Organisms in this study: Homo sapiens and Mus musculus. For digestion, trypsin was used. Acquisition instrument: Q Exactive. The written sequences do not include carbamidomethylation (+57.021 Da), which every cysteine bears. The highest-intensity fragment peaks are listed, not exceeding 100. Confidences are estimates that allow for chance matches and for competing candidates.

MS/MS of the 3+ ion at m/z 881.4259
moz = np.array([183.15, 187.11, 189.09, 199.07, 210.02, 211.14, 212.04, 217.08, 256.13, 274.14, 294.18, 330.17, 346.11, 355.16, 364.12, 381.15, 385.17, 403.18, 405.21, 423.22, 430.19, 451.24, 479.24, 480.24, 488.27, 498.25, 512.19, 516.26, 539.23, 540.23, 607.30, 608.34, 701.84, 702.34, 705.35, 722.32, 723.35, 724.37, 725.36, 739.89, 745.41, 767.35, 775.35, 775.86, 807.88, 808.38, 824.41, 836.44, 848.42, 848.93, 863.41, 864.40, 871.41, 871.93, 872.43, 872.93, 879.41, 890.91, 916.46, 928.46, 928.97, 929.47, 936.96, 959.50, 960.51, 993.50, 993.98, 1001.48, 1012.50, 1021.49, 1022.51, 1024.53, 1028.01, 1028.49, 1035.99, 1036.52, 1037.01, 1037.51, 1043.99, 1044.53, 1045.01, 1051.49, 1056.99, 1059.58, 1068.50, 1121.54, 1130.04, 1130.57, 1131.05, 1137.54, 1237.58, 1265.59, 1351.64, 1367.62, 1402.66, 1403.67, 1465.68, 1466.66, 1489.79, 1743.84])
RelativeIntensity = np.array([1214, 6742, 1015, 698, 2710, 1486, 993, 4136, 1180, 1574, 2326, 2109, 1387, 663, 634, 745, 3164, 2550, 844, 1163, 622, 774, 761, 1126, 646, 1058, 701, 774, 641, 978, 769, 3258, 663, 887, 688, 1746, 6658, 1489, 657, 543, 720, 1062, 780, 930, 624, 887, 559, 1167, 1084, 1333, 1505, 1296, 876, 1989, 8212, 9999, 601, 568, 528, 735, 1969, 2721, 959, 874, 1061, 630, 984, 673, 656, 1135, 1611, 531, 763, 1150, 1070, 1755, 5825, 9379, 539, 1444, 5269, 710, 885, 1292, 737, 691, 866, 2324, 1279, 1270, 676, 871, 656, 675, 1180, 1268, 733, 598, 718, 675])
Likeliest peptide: no reliable match